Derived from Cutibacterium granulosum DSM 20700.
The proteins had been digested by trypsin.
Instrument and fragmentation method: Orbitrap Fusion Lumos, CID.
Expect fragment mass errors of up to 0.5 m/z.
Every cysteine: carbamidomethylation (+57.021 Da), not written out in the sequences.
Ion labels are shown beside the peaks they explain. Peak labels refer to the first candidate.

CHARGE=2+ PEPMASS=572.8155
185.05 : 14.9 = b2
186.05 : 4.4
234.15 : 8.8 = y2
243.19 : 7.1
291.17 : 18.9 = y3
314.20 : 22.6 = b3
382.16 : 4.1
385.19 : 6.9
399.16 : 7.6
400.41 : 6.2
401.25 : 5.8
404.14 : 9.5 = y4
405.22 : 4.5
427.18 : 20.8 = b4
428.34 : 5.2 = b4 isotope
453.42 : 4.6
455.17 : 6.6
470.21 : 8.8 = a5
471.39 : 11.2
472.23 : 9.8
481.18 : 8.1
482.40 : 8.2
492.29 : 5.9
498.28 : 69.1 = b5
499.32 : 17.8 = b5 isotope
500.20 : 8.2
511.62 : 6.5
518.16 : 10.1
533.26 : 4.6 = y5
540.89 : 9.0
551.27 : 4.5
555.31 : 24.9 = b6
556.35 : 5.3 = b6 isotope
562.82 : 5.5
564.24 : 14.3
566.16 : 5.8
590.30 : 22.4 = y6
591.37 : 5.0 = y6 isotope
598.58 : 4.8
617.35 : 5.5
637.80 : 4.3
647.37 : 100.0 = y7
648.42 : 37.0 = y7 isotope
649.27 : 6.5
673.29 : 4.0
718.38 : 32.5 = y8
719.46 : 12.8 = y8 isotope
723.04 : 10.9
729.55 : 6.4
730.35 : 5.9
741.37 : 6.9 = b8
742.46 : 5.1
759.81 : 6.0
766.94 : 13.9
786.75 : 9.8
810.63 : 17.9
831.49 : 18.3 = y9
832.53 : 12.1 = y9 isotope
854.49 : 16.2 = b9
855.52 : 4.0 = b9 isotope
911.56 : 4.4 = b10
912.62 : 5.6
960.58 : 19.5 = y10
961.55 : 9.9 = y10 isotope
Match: AIELAGGELGSK (99%)
Elemental formula: C49H85N13O18; Calculated monoisotopic mass: 1143.6136 Da; Error: +2.5 ppm; Explained intensity: 66%; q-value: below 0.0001; From protein: Fumarate hydratase class II (fumC, U1FE75); Taxon: Cutibacterium granulosum; Order not fixed by the main ion series: A1-I2, S11-K12